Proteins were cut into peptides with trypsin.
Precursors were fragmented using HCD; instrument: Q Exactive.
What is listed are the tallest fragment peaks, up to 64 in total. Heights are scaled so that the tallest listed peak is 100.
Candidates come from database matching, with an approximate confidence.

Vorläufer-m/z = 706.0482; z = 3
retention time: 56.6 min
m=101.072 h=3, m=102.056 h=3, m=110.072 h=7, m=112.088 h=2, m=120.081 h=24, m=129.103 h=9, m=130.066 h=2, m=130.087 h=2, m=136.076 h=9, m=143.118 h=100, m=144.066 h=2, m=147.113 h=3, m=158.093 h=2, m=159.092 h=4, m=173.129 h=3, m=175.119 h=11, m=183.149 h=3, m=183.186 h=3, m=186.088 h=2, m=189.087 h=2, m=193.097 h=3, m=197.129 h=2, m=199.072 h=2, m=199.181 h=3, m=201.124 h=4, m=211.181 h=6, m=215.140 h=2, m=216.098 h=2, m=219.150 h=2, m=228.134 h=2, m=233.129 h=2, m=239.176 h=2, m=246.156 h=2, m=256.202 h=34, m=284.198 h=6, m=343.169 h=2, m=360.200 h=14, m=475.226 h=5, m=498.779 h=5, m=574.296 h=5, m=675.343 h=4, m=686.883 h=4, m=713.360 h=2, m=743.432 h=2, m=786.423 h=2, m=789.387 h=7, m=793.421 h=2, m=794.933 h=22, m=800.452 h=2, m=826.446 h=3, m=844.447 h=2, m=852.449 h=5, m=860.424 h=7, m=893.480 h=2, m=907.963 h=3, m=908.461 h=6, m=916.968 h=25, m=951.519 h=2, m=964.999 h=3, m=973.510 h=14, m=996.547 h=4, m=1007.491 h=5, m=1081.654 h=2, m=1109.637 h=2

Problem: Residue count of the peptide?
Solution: 18 residues.

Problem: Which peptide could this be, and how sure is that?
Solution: [Carbamidomethyl]-IIEDLRAQIFANTVDNAR, 85%

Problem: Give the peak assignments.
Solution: 143.12 = a1; 256.20 = a2; 916.97 = y16 2+; 120.08 = Imm-F; 794.93 = y14 2+; 973.51 = y17 2+; 360.20 = y3; 175.12 = y1; 860.42 = y8; 789.39 = y7; 908.46 = y16-NH3 2+; 284.20 = b2; 1007.49 = y9; 498.78 = b8 2+; 852.45 = y15 2+; 574.30 = y5; 475.23 = y4; 996.55 = b8; 675.34 = y6; 201.12 = internal TV; 102.06 = Imm-E; 101.07 = Imm-Q; 907.96 = y16-H2O 2+; 173.13 = internal TV-CO; 965.00 = y17-NH3 2+; 158.09 = y1-NH3; 786.42 = y14-NH3 2+; 216.10 = internal NT; 246.16 = y2; 1109.64 = b9; 186.09 = internal AN; 112.09 = Imm-R-NH3